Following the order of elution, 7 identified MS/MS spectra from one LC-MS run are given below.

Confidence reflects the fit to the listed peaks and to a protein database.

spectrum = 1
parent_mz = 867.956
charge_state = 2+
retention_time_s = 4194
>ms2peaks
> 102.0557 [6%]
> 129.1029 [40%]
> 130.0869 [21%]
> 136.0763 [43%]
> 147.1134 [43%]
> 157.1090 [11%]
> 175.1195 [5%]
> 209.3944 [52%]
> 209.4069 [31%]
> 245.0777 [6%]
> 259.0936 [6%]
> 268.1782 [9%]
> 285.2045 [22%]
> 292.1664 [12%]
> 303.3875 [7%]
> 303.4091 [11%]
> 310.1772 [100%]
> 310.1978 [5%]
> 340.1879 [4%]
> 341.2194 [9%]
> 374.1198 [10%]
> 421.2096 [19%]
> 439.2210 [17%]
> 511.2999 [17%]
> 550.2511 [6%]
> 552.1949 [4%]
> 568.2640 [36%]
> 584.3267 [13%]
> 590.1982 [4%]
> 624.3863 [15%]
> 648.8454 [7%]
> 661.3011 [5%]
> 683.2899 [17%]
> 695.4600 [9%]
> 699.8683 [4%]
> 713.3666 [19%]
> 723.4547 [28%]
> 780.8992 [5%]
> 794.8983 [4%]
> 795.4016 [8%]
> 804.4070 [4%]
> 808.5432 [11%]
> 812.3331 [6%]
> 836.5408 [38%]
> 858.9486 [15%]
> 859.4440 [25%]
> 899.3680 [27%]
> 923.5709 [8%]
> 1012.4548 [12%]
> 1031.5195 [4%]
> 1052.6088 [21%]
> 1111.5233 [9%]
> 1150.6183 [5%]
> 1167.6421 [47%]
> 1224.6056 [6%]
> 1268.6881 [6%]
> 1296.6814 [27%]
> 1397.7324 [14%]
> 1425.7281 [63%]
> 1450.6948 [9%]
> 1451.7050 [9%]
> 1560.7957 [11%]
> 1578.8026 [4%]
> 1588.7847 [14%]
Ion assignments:
147.1134 → y1 +K
310.1772 → y2 +Y
439.2210 → y3 +E
568.2640 → y4 +E
683.2899 → y5 +D
812.3331 → y6 +E
899.3680 → y7 +S
1012.4548 → y8 +I
1111.5233 → y9 +V
1224.6056 → y10 +I
1450.6948 → y12 +PE
1578.8026 → y13 +K
285.2045 → b2 +RK
511.2999 → b4 +PE
624.3863 → b5 +I
723.4547 → b6 +V
836.5408 → b7 +I
923.5709 → b8 +S
1052.6088 → b9 +E
1167.6421 → b10 +D
584.3267 → b10(2+)
1296.6814 → b11 +E
648.8454 → b11(2+)
1425.7281 → b12 +E
713.3666 → b12(2+)
1588.7847 → b13 +Y
794.8983 → b13(2+)
129.1029 → y1-H2O
130.0869 → y1-NH3
292.1664 → y2-H2O
421.2096 → y3-H2O
550.2511 → y4-H2O
1560.7957 → y13-H2O
780.8992 → y13-H2O(2+)
268.1782 → b2-NH3
1150.6183 → b10-NH3
695.4600 → a6
808.5432 → a7
1268.6881 → a11
1397.7324 → a12
858.9486 → parent-H2O(2+)
859.4440 → parent-NH3(2+)
245.0777 → int ED
259.0936 → int EE
340.1879 → int PEI
374.1198 → int EDE
102.0557 → Imm-E
136.0763 → Imm-Y
795.4016 → b13(2+) isotope
1451.7050 → y12 isotope
Rank 1: RKPEIVISEDEEYK (confident)
Modified residues: none; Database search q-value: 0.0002; Residues whose order the peaks leave open: P3-E4

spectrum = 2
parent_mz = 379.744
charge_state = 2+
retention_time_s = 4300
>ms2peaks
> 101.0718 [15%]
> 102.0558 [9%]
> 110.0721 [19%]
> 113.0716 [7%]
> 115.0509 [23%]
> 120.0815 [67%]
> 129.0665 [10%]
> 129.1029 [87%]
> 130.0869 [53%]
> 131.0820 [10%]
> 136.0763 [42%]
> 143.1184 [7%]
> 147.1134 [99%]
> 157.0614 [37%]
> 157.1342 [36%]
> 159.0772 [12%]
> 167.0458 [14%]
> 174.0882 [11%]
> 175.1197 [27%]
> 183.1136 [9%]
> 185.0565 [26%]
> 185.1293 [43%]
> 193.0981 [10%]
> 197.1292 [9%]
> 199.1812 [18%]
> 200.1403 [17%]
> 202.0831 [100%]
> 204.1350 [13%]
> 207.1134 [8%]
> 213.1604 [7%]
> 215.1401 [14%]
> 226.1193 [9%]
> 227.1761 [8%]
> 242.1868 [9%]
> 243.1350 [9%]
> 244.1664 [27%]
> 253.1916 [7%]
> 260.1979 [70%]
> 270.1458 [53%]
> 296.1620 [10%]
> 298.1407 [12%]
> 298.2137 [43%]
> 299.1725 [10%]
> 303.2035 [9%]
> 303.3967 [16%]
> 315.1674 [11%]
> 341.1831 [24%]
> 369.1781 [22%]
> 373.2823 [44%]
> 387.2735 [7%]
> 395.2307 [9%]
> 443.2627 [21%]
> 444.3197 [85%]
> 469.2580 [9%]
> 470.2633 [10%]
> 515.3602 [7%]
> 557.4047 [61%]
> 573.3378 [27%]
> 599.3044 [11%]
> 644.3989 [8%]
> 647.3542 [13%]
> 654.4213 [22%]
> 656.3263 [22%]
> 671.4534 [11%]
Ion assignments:
147.1134 → y1 +K
260.1979 → y2 +I
373.2823 → y3 +L
444.3197 → y4 +A
557.4047 → y5 +I
671.4534 → y6 +N
202.0831 → b2 +SN
315.1674 → b3 +I
129.1029 → y1-H2O
130.0869 → y1-NH3
242.1868 → y2-H2O
654.4213 → y6-NH3
185.0565 → b2-NH3
298.1407 → b3-NH3
369.1781 → b4-NH3
174.0882 → a2
298.2137 → int IAL
299.1725 → int NIA
Rank 1: SNIALIK (confident)
Modified residues: none; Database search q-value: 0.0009; Residues whose order the peaks leave open: none

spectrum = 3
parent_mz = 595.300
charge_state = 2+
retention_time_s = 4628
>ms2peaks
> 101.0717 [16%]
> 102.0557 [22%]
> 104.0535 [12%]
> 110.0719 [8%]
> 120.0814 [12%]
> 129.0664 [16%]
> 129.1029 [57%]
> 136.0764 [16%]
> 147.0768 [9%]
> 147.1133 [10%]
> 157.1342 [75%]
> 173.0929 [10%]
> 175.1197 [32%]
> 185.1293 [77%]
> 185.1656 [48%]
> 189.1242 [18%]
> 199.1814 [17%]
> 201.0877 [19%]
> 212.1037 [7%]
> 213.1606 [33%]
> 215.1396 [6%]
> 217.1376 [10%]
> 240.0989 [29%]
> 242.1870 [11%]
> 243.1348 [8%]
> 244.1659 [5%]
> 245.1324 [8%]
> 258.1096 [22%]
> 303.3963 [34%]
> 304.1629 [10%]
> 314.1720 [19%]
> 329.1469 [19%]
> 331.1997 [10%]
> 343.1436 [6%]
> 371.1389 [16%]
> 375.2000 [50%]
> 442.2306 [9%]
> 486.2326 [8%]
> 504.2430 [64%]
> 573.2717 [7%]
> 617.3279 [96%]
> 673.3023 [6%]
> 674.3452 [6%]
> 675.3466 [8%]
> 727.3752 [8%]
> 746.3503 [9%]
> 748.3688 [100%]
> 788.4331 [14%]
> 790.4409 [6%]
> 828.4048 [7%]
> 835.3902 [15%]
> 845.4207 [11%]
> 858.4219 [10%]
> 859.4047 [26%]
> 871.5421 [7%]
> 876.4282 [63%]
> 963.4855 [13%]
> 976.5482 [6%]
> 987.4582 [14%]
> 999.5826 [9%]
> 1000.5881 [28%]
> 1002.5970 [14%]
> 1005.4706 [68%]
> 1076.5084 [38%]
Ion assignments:
175.1197 → y1 +R
304.1629 → y2 +E
375.2000 → y3 +A
504.2430 → y4 +E
617.3279 → y5 +L
748.3688 → y6 +M
876.4282 → y7 +Q
1005.4706 → y8 +E
1076.5084 → y9 +A
185.1293 → b2 +LA
314.1720 → b3 +E
442.2306 → b4 +Q
573.2717 → b5 +M
486.2326 → y4-H2O
858.4219 → y7-H2O
859.4047 → y7-NH3
987.4582 → y8-H2O
157.1342 → a2
173.0929 → int AE-CO
201.0877 → int AE
215.1396 → int LE-CO
217.1376 → int ML-CO
240.0989 → int EQ-H2O
243.1348 → int LE
245.1324 → int ML
258.1096 → int EQ
329.1469 → int AEQ
101.0717 → Imm-Q
102.0557 → Imm-E
104.0535 → Imm-M
Rank 1: LAEQMLEAER (confident)
Modified residues: none; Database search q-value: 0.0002; Residues whose order the peaks leave open: none

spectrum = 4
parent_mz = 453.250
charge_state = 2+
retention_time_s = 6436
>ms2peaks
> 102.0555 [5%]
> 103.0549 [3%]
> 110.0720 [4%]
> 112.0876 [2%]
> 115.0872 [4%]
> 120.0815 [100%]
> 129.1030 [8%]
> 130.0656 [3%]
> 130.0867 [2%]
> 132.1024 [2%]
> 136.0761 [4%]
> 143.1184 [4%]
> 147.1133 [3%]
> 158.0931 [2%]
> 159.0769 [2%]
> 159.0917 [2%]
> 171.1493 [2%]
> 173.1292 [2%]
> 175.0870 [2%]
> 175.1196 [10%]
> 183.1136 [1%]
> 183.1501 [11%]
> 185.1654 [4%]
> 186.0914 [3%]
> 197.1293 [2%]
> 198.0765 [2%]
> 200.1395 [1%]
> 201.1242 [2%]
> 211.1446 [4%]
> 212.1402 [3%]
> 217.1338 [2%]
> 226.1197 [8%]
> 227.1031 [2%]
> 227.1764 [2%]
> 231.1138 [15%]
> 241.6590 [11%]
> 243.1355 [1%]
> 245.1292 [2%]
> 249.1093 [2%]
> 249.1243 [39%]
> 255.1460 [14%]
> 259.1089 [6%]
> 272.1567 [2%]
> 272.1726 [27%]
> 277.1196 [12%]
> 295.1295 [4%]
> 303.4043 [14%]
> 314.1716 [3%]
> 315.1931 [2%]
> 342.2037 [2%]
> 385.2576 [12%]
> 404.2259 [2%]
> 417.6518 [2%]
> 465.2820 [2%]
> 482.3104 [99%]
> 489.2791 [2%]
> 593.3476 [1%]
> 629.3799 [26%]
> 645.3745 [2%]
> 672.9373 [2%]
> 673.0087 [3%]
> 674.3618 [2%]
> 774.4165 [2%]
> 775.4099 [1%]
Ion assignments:
175.1196 → y1 +R
272.1726 → y2 +P
385.2576 → y3 +L
482.3104 → y4 +P
241.6590 → y4(2+)
629.3799 → y5 +F
315.1931 → y5(2+)
277.1196 → b2 +EF
158.0931 → y1-NH3
255.1460 → y2-NH3
465.2820 → y4-NH3
259.1089 → b2-H2O
102.0555 → a1
249.1243 → a2
183.1501 → int PL-CO
211.1446 → int PL
217.1338 → int FP-CO
245.1292 → int FP
112.0876 → Imm-R-NH3
120.0815 → Imm-F
Rank 1: EFFPLPR (confident)
Modified residues: none; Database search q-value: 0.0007; Residues whose order the peaks leave open: E1-F2

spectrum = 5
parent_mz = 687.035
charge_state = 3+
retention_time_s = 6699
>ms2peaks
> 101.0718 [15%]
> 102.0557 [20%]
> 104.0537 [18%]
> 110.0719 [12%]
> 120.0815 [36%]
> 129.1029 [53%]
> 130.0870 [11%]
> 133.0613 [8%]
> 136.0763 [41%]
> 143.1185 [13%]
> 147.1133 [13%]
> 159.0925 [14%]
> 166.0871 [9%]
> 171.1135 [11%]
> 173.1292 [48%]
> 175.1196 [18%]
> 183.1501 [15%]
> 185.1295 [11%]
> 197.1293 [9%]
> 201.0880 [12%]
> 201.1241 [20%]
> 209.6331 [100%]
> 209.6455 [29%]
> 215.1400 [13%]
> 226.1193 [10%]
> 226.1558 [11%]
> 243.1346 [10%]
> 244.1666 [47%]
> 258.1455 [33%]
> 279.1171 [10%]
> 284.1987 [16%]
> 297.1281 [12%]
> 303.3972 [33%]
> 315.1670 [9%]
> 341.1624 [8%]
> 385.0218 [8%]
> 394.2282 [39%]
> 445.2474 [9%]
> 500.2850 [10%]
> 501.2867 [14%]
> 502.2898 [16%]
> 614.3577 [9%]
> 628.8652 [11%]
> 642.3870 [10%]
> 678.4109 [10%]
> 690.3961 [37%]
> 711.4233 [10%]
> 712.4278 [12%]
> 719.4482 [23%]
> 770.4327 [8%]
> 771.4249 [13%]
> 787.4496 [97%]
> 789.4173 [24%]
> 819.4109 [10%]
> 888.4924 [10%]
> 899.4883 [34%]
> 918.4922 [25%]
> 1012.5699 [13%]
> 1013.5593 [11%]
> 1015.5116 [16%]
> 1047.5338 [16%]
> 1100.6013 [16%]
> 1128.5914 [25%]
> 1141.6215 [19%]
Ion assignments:
175.1196 → y1 +R
690.3961 → y6
787.4496 → y7 +P
394.2282 → y7(2+)
918.4922 → y8 +M
1047.5338 → y9 +E
642.3870 → b6
771.4249 → b7 +E
899.4883 → b8 +Q
1012.5699 → b9 +I
1141.6215 → b10 +E
445.2474 → int PVTF
101.0718 → Imm-Q
102.0557 → Imm-E
104.0537 → Imm-M
120.0815 → Imm-F
Rank 1: KLVTEAEQIEMPPVTFAR (fairly confident)
Modified residues: none; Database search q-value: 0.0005; Residues whose order the peaks leave open: K1-A6, P13-A17

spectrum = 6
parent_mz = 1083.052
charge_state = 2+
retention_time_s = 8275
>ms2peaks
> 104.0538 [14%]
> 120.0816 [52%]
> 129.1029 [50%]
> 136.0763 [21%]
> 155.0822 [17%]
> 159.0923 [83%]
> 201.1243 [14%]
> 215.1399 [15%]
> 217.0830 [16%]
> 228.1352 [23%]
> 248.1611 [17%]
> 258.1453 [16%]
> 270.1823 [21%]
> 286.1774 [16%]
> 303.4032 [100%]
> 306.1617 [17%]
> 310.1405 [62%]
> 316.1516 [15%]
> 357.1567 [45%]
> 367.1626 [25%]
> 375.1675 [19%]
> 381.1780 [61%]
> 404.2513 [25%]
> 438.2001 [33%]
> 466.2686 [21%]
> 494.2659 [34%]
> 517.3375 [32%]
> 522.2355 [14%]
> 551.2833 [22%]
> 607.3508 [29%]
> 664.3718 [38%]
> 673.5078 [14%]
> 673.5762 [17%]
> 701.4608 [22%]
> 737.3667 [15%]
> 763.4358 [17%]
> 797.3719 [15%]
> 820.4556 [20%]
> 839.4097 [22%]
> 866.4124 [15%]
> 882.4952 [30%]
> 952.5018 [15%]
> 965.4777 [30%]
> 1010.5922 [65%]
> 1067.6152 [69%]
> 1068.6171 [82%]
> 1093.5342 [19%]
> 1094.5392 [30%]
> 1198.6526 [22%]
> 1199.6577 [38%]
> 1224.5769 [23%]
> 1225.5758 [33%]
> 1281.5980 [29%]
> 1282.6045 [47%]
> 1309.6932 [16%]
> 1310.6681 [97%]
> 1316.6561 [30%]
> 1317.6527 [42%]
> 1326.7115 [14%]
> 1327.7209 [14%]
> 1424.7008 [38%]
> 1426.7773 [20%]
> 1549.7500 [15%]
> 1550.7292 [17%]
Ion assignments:
839.4097 → y7
1310.6681 → y11
1424.7008 → y12 +N
286.1774 → b3 +ALT
952.5018 → b9
1326.7115 → b12 +NFI
1309.6932 → b12-NH3
104.0538 → Imm-M
120.0816 → Imm-F
136.0763 → Imm-Y
1327.7209 → b12 isotope
Rank 1: ALTLDNINPNFIAMEYAVR (fairly confident)
Modified residues: none; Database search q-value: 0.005; Residues whose order the peaks leave open: A1-T3, L4-I7, N10-I12, A13-R19

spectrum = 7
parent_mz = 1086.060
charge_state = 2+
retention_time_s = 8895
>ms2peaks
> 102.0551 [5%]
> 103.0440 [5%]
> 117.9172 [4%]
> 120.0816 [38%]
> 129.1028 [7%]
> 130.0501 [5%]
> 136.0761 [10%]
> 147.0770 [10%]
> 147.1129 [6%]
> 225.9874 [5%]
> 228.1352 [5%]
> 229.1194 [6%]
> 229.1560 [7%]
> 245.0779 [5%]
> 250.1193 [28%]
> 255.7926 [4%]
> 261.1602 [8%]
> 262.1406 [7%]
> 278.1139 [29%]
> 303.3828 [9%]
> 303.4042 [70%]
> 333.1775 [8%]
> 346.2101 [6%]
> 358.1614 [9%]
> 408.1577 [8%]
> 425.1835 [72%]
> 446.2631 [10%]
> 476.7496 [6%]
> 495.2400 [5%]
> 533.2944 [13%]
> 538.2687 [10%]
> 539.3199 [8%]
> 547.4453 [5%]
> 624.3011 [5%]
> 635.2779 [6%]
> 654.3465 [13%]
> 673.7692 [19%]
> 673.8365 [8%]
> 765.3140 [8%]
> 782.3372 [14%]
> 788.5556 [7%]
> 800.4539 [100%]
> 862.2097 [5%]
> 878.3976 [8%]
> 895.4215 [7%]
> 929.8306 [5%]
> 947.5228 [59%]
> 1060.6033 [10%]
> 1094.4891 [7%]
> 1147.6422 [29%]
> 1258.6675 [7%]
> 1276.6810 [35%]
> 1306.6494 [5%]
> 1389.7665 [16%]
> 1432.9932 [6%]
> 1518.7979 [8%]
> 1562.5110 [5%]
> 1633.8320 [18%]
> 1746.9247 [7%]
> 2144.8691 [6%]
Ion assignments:
147.1129 → y1 +K
262.1406 → y2 +D
333.1775 → y3 +A
446.2631 → y4 +L
533.2944 → y5 +S
800.4539 → y8 +PGL
947.5228 → y9 +F
1060.6033 → y10 +I
1147.6422 → y11 +S
1276.6810 → y12 +E
1389.7665 → y13 +I
1518.7979 → y14 +E
1633.8320 → y15 +D
1746.9247 → y16 +I
278.1139 → b2 +NY
425.1835 → b3 +F
538.2687 → b4 +I
782.3372 → b6 +DE
895.4215 → b7 +I
129.1028 → y1-H2O
1258.6675 → y12-H2O
408.1577 → b3-NH3
635.2779 → b5-H2O
765.3140 → b6-NH3
878.3976 → b7-NH3
250.1193 → a2
229.1194 → int ID
245.0779 → int DE
261.1602 → int FI
358.1614 → int IDE
539.3199 → int PGLSLA
102.0551 → Imm-E
120.0816 → Imm-F
136.0761 → Imm-Y
Rank 1: NYFIDEIESIFPGLSLADK (fairly confident)
Modified residues: none; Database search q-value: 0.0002; Residues whose order the peaks leave open: N1-Y2, P12-L14

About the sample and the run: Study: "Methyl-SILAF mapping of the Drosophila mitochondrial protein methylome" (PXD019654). Species: Drosophila melanogaster. Proteins were cut into peptides with trypsin. Ions fragmented via HCD.